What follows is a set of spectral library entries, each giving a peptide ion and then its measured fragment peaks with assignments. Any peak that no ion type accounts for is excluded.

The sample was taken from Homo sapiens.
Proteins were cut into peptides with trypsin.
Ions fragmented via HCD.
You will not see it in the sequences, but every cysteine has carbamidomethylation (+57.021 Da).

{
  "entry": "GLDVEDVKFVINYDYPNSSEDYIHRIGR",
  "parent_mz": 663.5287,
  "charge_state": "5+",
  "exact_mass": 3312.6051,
  "moz": [102.056, 110.072, 120.081, 136.076, 143.118, 171.113, 175.119, 184.108, 187.108, 201.124, 212.103, 215.102, 228.134, 229.118, 232.141, 245.076, 250.119, 251.102, 278.113, 279.095, 286.140, 299.136, 344.145, 345.225, 393.141, 457.770, 459.171, 488.323, 579.805, 621.359, 623.320, 657.834, 658.325, 666.836, 714.852, 715.346, 723.857, 728.346, 763.378, 763.873, 772.384, 845.406, 853.915, 911.431, 914.535, 1003.511, 1102.580],
  "int": [4, 7, 17, 100, 72, 22, 10, 3, 27, 5, 12, 9, 6, 4, 4, 3, 7, 5, 8, 5, 21, 4, 5, 6, 7, 25, 5, 4, 8, 6, 12, 4, 4, 23, 3, 12, 23, 4, 5, 16, 55, 6, 14, 7, 6, 5, 5],
  "ion": ["E immonium", "H immonium", "F immonium", "Y immonium", "a2", "b2", "y1", "internal-PN-CO", "internal-DV-CO", "internal-LD-CO", "internal-PN", "internal-DV", "internal-IN", "internal-LD", "y2", "internal-ED", "internal-NY-CO", "internal-YD-CO", "internal-NY", "internal-YD", "b3", "internal-PNS", "internal-DVE", "y3", "internal-NYD", "y7²⁺", "internal-DVED", "internal-KFVI", "y9²⁺", "y5-NH3", "y10²⁺", "y11-H2O²⁺", "y11-NH3²⁺", "y11²⁺", "y12-H2O²⁺", "y12-NH3²⁺", "y12²⁺", "b7", "y13-H2O²⁺", "y13-NH3²⁺", "y13²⁺", "y14-NH3²⁺", "y14²⁺", "y15²⁺", "y7", "b9", "b10"]
}
Assignment confidence: 99%

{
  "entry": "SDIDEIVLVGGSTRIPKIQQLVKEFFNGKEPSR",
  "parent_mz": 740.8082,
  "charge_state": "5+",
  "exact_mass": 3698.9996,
  "moz": [203.066, 316.150, 358.160, 359.200, 431.176, 457.229, 488.246, 542.207, 560.219, 673.362, 787.403, 887.161, 887.495, 906.169, 906.501, 934.482, 939.197, 939.525, 976.894, 977.220, 1009.913, 1081.540, 1210.586, 1338.681],
  "int": [21, 9, 40, 18, 12, 17, 10, 7, 17, 8, 9, 7, 13, 54, 100, 11, 38, 73, 32, 68, 20, 9, 10, 10],
  "ion": ["b2", "b3", "internal-IDE", "y3", "b4", "internal-DEIV", "y4", "b5-H2O", "b5", "y6", "y7", "y23³⁺", "y23³⁺ isotope", "y24³⁺", "y24³⁺ isotope", "y8", "y25³⁺", "y25³⁺ isotope", "y26³⁺", "y26³⁺ isotope", "y27³⁺", "y9", "y10", "y11"]
}
Assignment confidence: 99%

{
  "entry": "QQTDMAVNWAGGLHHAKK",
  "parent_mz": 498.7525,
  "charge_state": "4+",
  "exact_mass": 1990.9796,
  "moz": [147.112, 159.091, 209.103, 214.118, 239.113, 240.098, 257.123, 273.134, 275.125, 275.208, 301.128, 337.197, 341.145, 346.245, 348.122, 424.248, 455.187, 456.172, 459.767, 473.196, 474.256, 483.302, 552.805, 586.229, 601.306, 604.236, 609.828, 620.361, 657.264, 658.252, 675.272, 847.489, 918.518],
  "int": [56, 100, 21, 8, 8, 38, 8, 53, 8, 32, 22, 16, 9, 17, 8, 41, 38, 53, 54, 19, 17, 40, 26, 20, 17, 15, 27, 27, 36, 23, 36, 46, 32],
  "ion": ["y1", "W immonium", "internal-HA", "internal-VN", "b2-H2O", "b2-NH3", "b2", "internal-NW-CO", "internal-HH", "y2", "internal-NW", "internal-HAK", "b3-NH3", "y3", "internal-TDM", "y8²⁺", "b4-H2O", "b4-NH3", "y9²⁺", "b4", "internal-HHAK", "y4", "y10²⁺", "b5-H2O", "y11-NH3²⁺", "b5", "y11²⁺", "y5", "b6-H2O", "b6-NH3", "b6", "y8", "y9"]
}
Assignment confidence: 99%